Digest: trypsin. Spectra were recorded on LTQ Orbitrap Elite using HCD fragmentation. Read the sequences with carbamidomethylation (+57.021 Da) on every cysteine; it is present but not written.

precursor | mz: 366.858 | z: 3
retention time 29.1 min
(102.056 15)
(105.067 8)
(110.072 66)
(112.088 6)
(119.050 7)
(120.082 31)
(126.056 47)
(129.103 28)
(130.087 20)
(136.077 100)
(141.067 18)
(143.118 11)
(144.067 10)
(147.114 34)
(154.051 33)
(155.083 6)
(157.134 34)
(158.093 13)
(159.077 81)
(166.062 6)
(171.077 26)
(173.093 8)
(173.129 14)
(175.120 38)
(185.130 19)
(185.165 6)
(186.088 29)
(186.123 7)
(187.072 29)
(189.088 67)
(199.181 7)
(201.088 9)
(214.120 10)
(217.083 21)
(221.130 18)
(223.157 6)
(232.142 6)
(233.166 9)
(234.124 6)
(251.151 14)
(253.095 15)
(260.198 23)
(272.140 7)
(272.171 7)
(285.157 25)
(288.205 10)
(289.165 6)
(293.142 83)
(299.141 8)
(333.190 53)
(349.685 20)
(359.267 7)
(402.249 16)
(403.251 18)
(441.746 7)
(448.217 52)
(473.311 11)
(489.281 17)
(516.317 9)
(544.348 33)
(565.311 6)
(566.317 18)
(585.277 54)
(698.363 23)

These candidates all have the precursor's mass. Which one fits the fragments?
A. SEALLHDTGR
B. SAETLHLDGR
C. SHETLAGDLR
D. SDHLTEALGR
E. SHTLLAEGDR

A, which is SEALLHDTGR. Matched b and y ions per candidate: 10 for A, 3 for B, 2 for C, 2 for D and 1 for E.

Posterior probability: 99%
Marked peaks: 175.120 is y1; 232.142 is y2; 333.190 is y3; 448.217 is y4; 585.277 is y5; 293.142 is y5²⁺; 698.363 is y6; 349.685 is y6²⁺; 441.746 is y8²⁺; 217.083 is b2; 158.093 is y1-NH3; 189.088 is a2; 102.056 is imm E; 110.072 is imm H; 112.088 is imm R-NH3